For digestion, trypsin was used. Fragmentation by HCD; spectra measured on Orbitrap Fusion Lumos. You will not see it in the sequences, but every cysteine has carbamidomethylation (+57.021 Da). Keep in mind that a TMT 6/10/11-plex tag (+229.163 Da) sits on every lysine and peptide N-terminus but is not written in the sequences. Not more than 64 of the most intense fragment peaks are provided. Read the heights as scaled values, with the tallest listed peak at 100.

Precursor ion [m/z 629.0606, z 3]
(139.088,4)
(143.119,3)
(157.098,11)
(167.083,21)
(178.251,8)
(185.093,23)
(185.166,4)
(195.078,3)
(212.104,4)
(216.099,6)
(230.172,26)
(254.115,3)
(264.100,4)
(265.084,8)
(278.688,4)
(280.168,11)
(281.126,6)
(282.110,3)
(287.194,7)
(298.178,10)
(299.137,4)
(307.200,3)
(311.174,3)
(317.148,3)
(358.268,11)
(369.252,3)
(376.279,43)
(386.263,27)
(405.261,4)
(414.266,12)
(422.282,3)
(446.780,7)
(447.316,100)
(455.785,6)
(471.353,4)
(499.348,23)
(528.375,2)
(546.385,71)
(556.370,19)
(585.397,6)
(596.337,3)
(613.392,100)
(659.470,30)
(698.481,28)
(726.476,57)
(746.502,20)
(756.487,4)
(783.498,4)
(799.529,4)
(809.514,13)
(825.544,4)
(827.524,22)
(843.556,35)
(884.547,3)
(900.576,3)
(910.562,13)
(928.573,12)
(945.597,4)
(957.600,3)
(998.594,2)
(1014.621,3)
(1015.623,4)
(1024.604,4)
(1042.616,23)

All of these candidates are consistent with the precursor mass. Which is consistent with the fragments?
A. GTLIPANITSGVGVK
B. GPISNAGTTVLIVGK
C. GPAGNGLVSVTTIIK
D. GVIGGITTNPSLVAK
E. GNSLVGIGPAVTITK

Candidate D.

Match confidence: 99%
Annotation: PS-CO internal = 157.098, PS-H2O internal = 167.083, PS internal = 185.093, NP internal = 212.104, TN internal = 216.099, tag ion = 230.172, PSL-H2O internal = 280.168, NPS-H2O internal = 281.126, b1 = 287.194, PSL internal = 298.178, NPS internal = 299.137, TTN internal = 317.148, a2 = 358.268, y1 = 376.279, b2 = 386.263, y6^2 = 422.282, y2 = 447.316, a3 = 471.353, b3 = 499.348, y3-H2O = 528.375, y3 = 546.385, b4 = 556.370, a5 = 585.397, b5 = 613.392, y4 = 659.470, a6 = 698.481, b6 = 726.476, y5 = 746.502, a7 = 799.529, b7-H2O = 809.514, y6-H2O = 825.544, b7 = 827.524, y6 = 843.556, a8 = 900.576, b8-H2O = 910.562, b8 = 928.573, y7 = 957.600, a9 = 1014.621, a9 isotope = 1015.623, b9-H2O = 1024.604, b9 = 1042.616